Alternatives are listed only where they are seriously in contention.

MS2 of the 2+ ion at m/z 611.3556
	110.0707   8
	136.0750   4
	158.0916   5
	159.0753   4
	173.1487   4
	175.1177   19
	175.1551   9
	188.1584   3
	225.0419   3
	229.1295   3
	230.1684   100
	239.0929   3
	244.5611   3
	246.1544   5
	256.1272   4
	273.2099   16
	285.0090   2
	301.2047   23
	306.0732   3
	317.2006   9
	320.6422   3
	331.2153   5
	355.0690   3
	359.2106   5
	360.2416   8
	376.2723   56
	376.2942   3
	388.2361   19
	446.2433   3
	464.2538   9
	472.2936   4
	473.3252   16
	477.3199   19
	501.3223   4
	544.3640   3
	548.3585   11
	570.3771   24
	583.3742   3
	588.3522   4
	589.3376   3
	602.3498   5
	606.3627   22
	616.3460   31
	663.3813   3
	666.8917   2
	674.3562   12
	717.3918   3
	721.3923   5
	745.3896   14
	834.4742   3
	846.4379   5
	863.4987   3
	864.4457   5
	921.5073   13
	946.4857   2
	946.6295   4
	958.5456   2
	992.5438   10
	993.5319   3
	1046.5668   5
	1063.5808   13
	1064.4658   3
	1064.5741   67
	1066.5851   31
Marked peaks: {"230.1684": "tag ion", "273.2099": "a(1)", "301.2047": "b(1)", "360.2416": "a(2)", "376.2723": "y(1)", "388.2361": "b(2)", "473.3252": "a(3)", "477.3199": "y(2)", "501.3223": "b(3)", "588.3522": "y(3)-18", "589.3376": "y(3)-17", "602.3498": "precursor-18(2+)", "606.3627": "y(3)", "616.3460": "b(4)", "717.3918": "a(5)", "721.3923": "y(4)", "745.3896": "b(5)", "834.4742": "y(5)", "846.4379": "b(6)", "921.5073": "y(6)"}
Candidate peptides:
1) (+229.16)-ASLDETK(+229.16) (confident, 99%)
Theoretical neutral mass: 1220.7018 Da | Precursor mass error: -4.2 ppm | Intensity explained: 53% | Bonds covered: 6 of 6 | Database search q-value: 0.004 | Protein: Oxygen-evolving enhancer protein 3, chloroplastic (PSBQ, P12852) | Species: Chlamydomonas reinhardtii | Precursor neutral mass: 1220.697 Da | Order taken from the database: none

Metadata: The sample was sourced from Chlamydomonas reinhardtii. Recorded for this sample: method: TMT 6-plex, Q Exactive Plus. Protease used: trypsin. Fragment ions were generated by HCD.